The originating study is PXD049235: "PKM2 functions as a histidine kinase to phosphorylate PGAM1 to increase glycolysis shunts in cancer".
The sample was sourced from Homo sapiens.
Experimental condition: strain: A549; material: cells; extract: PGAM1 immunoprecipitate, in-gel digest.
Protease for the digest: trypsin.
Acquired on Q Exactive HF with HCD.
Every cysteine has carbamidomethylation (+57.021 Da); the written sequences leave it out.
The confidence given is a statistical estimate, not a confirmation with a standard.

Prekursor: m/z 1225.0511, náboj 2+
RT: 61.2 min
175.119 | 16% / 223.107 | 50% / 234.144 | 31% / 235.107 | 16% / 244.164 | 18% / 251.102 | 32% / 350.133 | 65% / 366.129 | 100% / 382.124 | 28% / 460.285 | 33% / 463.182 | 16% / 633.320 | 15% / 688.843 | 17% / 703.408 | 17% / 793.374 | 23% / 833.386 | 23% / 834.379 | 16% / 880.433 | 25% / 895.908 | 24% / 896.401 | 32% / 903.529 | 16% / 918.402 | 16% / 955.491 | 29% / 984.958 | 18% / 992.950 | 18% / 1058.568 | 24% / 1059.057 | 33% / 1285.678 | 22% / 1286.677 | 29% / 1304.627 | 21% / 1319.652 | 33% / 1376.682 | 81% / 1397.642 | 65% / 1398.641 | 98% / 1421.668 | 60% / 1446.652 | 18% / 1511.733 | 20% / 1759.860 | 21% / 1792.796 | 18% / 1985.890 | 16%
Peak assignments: y2 +SK = 234.144, y8 = 955.491, y11 +PDH = 1304.627, y15++ = 895.908, y17++ +PP = 992.950, b2 +SY = 251.102, b3 +D = 366.129, a2 = 223.107
What it could be:
  SYDVPPP[+15.9949]PM[+15.9949]EPDHPFYSNISK | 15%
  SYDVPPPP[+15.9949]M[+15.9949]EPDHPFYSNISK | 15%
The site of the modification is ambiguous.